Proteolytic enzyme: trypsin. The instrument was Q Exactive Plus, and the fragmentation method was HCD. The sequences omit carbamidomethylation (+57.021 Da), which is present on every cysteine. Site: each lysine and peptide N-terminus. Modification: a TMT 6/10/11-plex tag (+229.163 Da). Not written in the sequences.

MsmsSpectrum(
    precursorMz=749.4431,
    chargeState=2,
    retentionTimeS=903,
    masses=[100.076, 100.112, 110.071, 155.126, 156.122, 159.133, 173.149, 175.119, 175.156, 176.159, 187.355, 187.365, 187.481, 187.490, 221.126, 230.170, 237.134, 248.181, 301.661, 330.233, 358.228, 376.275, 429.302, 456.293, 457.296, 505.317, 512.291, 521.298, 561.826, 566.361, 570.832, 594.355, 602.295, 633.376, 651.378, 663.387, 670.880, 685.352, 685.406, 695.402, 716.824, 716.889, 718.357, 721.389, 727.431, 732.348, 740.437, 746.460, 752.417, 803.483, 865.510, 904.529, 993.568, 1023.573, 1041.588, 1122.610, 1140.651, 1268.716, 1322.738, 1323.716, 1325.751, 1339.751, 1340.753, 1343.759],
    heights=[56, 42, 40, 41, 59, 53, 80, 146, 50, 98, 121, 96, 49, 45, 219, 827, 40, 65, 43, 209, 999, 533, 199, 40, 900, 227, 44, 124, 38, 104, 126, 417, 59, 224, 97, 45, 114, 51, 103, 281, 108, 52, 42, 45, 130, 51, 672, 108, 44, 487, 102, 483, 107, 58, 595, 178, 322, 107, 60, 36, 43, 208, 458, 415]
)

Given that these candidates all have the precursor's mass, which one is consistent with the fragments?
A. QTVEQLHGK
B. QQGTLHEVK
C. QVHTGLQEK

Candidate C: QVHTGLQEK.

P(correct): 0.99
Labelled peaks: 358.228 -> b1 | 457.296 -> b2 | 230.170 -> intact tag | 740.437 -> precursor-H2O++ | 1041.588 -> y7 | 376.275 -> y1 | 803.483 -> y5 | 904.529 -> y6 | 594.355 -> b3 | 1140.651 -> y8 | 695.402 -> b4 | 505.317 -> y2 | 633.376 -> y3 | 330.233 -> a1 | 429.302 -> a2 | 1122.610 -> b8 | 570.832 -> y8++ | 521.298 -> y7++ | 746.460 -> y4 | 993.568 -> b7 | 566.361 -> a3 | 865.510 -> b6 | 1023.573 -> y7-H2O | 512.291 -> y7-H2O++ | 752.417 -> b5 | 237.134 -> int VH | 110.071 -> H immonium | 561.826 -> y8-H2O++